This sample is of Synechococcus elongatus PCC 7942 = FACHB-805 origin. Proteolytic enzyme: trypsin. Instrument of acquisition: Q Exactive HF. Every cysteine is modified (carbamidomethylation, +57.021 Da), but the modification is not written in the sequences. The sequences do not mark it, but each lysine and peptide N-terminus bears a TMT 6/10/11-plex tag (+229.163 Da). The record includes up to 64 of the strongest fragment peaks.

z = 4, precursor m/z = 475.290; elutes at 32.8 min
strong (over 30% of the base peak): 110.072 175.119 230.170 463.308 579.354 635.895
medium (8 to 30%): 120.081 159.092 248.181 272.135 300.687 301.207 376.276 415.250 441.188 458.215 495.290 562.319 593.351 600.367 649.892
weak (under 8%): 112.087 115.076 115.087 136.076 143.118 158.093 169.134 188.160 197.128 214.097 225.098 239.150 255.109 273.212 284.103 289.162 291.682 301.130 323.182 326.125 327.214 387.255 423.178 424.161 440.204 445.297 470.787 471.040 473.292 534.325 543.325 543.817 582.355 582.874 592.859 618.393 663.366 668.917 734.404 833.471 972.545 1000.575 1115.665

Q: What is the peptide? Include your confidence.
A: ANFTAVRPVIHSK - secure

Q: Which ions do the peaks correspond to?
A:
ion	m/z
y(1) +K	376.276
y(2) +S	463.308
y(3) +H	600.367
y(3)++	300.687
y(8)++	582.874
y(9)++ +A	618.393
y(10)++ +T	668.917
b(1) +A	301.207
b(2) +N	415.250
b(3) +F	562.319
b(4) +T	663.366
b(5) +A	734.404
b(6) +V	833.471
b(7)++ +R	495.290
b(8)++ +P	543.817
b(9)++ +V	593.351
b(10)++ +I	649.892
y(2)-H2O	445.297
y(3)-H2O	582.355
y(3)-H2O++	291.682
b(7)-NH3	972.545
a(1)	273.212
a(2)	387.255
a(3)	534.325
parent-H2O++++	470.787
PV-CO internal	169.134
PV internal	197.128
HS internal	225.098
AVR internal	327.214
imm H	110.072
imm R-NH3	112.087
imm F	120.081
cleaved tag	230.170
parent-H2O++++ isotope	471.040

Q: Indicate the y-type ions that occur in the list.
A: y1, y2, y3, y8, y9 and y10.